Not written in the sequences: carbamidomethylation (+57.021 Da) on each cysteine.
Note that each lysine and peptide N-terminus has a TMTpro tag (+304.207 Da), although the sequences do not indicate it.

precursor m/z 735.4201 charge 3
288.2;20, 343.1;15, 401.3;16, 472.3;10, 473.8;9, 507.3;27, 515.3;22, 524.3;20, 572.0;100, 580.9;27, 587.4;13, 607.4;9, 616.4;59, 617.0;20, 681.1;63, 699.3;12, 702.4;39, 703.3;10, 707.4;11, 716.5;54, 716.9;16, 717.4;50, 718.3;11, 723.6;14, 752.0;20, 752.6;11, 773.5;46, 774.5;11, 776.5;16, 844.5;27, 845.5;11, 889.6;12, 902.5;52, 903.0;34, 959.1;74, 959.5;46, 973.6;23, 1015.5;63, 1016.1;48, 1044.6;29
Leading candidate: TVTAVLGTLAEAADDALLR, 0.99
Mods: only the fixed ones; Formula: C90[13C]7H167N23[15N]2O32; Precursor error: +0.0 ppm; Share of listed intensity explained: 72%; Protein match: DUF2267 domain-containing protein (KY5_6422c, A0A291QI06); Residues: 92-110; Protein's organism: Streptomyces formicae; Observed mass: 2203.238 Da; Order taken from the database: T1-V5
Peak annotations: y2 at 288.2, y3 at 401.3, y4 at 472.3, b7++ at 473.8, b8++ at 524.3, b9-H2O++ at 572.0, b9++ at 580.9, y5 at 587.4, b10-H2O++ at 607.4, b10++ at 616.4, b11++ at 681.1, y6 at 702.4, y6 13C at 703.3, b12-H2O++ at 707.4, b12++ at 716.5, b13++ at 752.0, y7 at 773.5, y7 13C at 774.5, b5 at 776.5, y8 at 844.5, y8 13C at 845.5, b6 at 889.6, b16++ at 902.5, b17++ at 959.1, y9 at 973.6, b18++ at 1015.5, y10 at 1044.6

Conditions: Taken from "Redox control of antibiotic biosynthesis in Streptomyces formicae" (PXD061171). Sample from Streptomyces formicae. Experimental condition: material: whole-cell biomass; medium: SFM agar; time: 5 days growth. The digesting enzyme was trypsin. Spectra from Orbitrap Eclipse, fragmentation method CID. Fragment masses are of low resolution, good to about 0.5 m/z.